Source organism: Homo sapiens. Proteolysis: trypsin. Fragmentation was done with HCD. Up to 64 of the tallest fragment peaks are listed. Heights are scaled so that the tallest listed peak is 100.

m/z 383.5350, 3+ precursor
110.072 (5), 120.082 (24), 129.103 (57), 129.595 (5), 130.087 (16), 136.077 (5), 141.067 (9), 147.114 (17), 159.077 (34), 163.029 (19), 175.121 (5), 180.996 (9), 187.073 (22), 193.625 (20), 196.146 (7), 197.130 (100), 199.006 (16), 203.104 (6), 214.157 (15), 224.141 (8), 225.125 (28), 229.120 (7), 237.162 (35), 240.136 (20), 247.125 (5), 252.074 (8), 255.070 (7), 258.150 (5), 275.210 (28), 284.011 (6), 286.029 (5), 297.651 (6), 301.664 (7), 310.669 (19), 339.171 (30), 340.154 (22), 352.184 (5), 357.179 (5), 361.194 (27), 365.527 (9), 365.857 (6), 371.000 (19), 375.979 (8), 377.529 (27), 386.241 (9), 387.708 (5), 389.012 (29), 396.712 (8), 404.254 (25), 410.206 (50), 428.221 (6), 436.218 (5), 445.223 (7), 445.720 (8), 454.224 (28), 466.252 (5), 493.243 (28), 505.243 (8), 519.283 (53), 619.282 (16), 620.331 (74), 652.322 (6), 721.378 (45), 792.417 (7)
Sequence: QLDATTDEKK, high
Formula: C47H81N13O20 | Error: +9.6 ppm | Intensity explained: 62% | From protein: GRIP and coiled-coil domain-containing protein 2 (GCC2, Q8IWJ2) | Measured neutral mass: 1147.583 Da | Residues whose order the peaks leave open: Q1-L2
Peaks accounted for:
110.072 5 ?
120.082 24 ?
129.103 57 y1-H2O
129.595 5 y2-NH3++
130.087 16 y1-NH3
136.077 5 ?
141.067 9 ?
147.114 17 y1
159.077 34 int(DA-CO)
163.029 19 ?
175.121 5 ?
180.996 9 ?
187.073 22 int(DA)
193.625 20 y3-H2O++
196.146 7 ?
197.130 100 ?
199.006 16 ?
203.104 6 int(TT)
214.157 15 a2
224.141 8 b2-H2O
225.125 28 b2-NH3
229.120 7 int(LD)
237.162 35 ?
240.136 20 ?
247.125 5 ?
252.074 8 ?
255.070 7 ?
258.150 5 ?
275.210 28 y2
284.011 6 ?
286.029 5 ?
297.651 6 ?
301.664 7 y5-H2O++
310.669 19 y5++
339.171 30 b3-H2O
340.154 22 b3-NH3
352.184 5 y6-H2O++
357.179 5 b3
361.194 27 y6++
365.527 9 ?
365.857 6 ?
371.000 19 ?
375.979 8 ?
377.529 27 precursor-H2O+++
386.241 9 y3-H2O
387.708 5 y7-H2O++
389.012 29 ?
396.712 8 y7++
404.254 25 y3
410.206 50 b4-H2O
428.221 6 b4
436.218 5 ?
445.223 7 y8-H2O++
445.720 8 ?
454.224 28 y8++
466.252 5 ?
493.243 28 ?
505.243 8 ?
519.283 53 y4
619.282 16 ?
620.331 74 y5
652.322 6 ?
721.378 45 y6
792.417 7 y7